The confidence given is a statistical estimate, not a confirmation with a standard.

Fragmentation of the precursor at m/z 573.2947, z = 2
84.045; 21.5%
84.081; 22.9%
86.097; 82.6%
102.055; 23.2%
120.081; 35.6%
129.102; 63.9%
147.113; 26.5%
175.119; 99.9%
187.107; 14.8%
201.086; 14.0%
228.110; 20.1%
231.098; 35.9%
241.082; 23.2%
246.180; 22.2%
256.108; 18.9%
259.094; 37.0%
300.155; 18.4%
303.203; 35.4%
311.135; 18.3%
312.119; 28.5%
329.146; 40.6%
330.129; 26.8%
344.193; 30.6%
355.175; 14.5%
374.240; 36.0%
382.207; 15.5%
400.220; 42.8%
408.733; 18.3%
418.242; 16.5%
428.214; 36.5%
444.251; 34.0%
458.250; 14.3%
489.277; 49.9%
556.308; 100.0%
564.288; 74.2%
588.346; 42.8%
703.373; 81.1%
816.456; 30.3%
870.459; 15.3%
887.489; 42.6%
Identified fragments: y1 = 175.119, y3 = 418.242, y4 = 489.277, y5 = 588.346, y6 = 703.373, y7 = 816.456, y7^2 = 408.733, y8 = 887.489, y8^2 = 444.251, b2 = 259.094, b3 = 330.129, y7-NH3^2 = 400.220, y8-NH3 = 870.459, b2-H2O = 241.082, b3-H2O = 312.119, a1 = 102.055, a2 = 231.098, prec-H2O^2 = 564.288, int. EA = 201.086, int. ALD = 300.155, E-H2O immonium = 84.045, K-NH3 immonium = 84.081, L/I immonium = 86.097
Ranking: {"EEALDVAKDR": 0.99}
Mass error: +2.1 ppm; Matched intensity: 62%; Bonds covered: 7 of 9; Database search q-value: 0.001; Stretches of unproven order: K8-D9

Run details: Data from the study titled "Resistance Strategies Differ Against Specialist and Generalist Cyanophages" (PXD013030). Experimental condition: organism: Synechococcus; treatment: cyanophage infection. Proteins were digested with trypsin. Measured on Q Exactive (HCD).